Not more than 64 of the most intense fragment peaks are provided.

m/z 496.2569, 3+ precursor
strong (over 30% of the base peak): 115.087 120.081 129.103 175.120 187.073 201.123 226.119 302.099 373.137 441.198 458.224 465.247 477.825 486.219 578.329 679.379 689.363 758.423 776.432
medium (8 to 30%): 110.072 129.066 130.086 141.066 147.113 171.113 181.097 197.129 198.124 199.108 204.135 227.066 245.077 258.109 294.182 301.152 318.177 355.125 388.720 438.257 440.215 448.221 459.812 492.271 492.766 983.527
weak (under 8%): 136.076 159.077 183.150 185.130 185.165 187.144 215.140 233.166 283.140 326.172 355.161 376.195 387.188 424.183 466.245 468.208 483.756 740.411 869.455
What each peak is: y1 = 147.113, y2 = 204.135, y3 = 318.177, y4 = 465.247, y5 = 578.329, y6 = 679.379, y7 = 776.432, y7++ = 388.720, b2 = 129.066, b3 = 258.109, b4 = 373.137, b5 = 486.219, y1-H2O = 129.103, y1-NH3 = 130.086, y3-NH3 = 301.152, y4-NH3 = 448.221, y7-H2O = 758.423, y9-H2O = 983.527, y9-H2O++ = 492.271, y9-NH3++ = 492.766, b4-H2O = 355.125, b5-H2O = 468.208, a5 = 458.224, int GE-CO = 159.077, int PT-CO = 171.113, int PT-H2O = 181.097, int GE = 187.073, int TI-CO = 187.144, int TI-H2O = 197.129, int PQ-CO = 198.124, int PT = 199.108, int TI = 215.140, int PQ = 226.119, int ED-H2O = 227.066, int ED = 245.077, int GED = 302.099, int DIP = 326.172, imm F = 120.081
Proposed sequence: AGEDIPQPTIFNGK
Conf.: 0.99
PTMs: none
Formula: C66H103N17O22
Share of listed intensity explained: 72%
Cleavages seen: 11 of 13
Protein's organism: Homo sapiens
Neutral mass: 1485.749 Da

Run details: The specimen is from Homo sapiens. The peptides result from digestion with trypsin. The fragmentation method was HCD.